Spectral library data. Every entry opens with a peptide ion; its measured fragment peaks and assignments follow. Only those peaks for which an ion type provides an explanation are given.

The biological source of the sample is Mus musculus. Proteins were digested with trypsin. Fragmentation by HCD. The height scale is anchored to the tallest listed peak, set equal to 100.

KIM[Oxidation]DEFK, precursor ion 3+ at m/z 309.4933
{"mz": 101.108, "int": 4} <a1>, {"mz": 102.056, "int": 27} <imm. E>, {"mz": 120.081, "int": 39} <imm. F>, {"mz": 129.103, "int": 100} <y1-H2O>, {"mz": 130.086, "int": 40} <y1-NH3>
{"mz": 147.113, "int": 49} <y1>, {"mz": 195.115, "int": 10} <b3^2+>, {"mz": 214.192, "int": 4} <a2>, {"mz": 224.176, "int": 5} <b2-H2O>, {"mz": 225.160, "int": 6} <b2-NH3>
{"mz": 242.186, "int": 16} <b2>, {"mz": 276.171, "int": 6} <y2-H2O>, {"mz": 294.181, "int": 35} <y2>, {"mz": 325.223, "int": 10} <b3-CH4SO>, {"mz": 389.221, "int": 4} <b3>
{"mz": 405.213, "int": 29} <y3-H2O>, {"mz": 423.224, "int": 12} <y3>, {"mz": 440.249, "int": 7} <b4-CH4SO>, {"mz": 504.248, "int": 9} <b4>, {"mz": 538.251, "int": 8} <y4>
Probability: 0.99